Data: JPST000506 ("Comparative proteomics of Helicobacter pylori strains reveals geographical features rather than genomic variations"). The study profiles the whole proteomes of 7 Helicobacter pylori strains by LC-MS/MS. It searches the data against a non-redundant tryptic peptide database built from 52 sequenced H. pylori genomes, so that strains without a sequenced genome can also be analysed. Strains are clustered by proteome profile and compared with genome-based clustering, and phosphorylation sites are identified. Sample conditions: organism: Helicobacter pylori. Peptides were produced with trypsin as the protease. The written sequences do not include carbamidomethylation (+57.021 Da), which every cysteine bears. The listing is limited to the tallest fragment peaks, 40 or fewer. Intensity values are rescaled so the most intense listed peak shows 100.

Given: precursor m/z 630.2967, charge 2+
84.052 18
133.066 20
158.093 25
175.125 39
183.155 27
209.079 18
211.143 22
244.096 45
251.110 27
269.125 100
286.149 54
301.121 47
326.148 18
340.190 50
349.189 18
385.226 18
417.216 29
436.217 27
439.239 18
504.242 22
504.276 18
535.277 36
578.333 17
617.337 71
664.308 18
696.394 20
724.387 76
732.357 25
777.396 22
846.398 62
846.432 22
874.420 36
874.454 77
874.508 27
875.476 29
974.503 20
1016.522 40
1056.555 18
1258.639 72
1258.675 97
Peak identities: [(158.09, "y1-NH3"), (244.10, "b2"), (286.15, "y2-NH3"), (417.22, "y4"), (504.24, "y5"), (617.34, "y6"), (732.36, "y7"), (846.40, "y8"), (1016.52, "y10")]
Best hit: DQGINDLSGGQR (near certain)
PTMs: none
Chemical formula: C49H82N18O21
Theoretical neutral mass: 1258.5902 Da
Explained intensity: 26%
Cleavages seen: 6 of 11
Organism: Helicobacter pylori
Neutral mass: 1258.579 Da
Stretches of unproven order: D1-Q2, G3-I4, G9-R12